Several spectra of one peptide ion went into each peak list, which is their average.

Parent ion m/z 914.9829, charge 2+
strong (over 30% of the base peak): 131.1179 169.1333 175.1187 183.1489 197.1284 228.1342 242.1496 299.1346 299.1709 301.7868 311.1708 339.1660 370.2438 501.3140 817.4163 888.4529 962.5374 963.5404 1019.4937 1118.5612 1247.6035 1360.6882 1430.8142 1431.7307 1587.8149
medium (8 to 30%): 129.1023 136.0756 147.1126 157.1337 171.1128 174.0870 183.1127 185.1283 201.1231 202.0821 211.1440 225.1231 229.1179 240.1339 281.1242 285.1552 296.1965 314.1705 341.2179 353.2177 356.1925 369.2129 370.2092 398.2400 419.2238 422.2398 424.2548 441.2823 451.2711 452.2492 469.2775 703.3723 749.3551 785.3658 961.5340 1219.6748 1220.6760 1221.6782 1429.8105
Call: LQGVALEVMANSDNVLR, near certain, 99%
Calculated monoisotopic mass: 1827.9513 Da
Matched intensity: 58%
Bond coverage: 12 of 16
From protein: Mannose-6-phosphate isomerase (manA, P00946)
Location: 258-274
Taxon: Escherichia coli
Order not shown by the fragments: L1-Q2, S12-D13, N14-L16
Assignments: 157.1337 is internal AL-CO; 171.1128 is internal VA; 174.0870 is internal NS-CO; 175.1187 is y1+; 185.1283 is internal AL; 201.1231 is internal EV-CO; 202.0821 is internal NS; 225.1231 is b2-NH3+; 228.1342 is internal GVA; 229.1179 is internal EV; 242.1496 is b2+; 285.1552 is internal QGV; 299.1709 is b3+; 314.1705 is internal ALE; 341.2179 is internal GVAL; 356.1925 is internal QGVA; 370.2438 is y3-NH3+; 398.2400 is b4+; 441.2823 is a5+; 451.2711 is b5-H2O+; 452.2492 is b5-NH3+; 469.2775 is b5+; 501.3140 is y4+; 703.3723 is y6+; 817.4163 is y7+; 888.4529 is y8+; 1019.4937 is y9+; 1118.5612 is y10+; 1247.6035 is y11+; 1360.6882 is y12+; 1431.7307 is y13+; 1587.8149 is y15+

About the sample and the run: Biological source: Escherichia coli. Ions fragmented via HCD.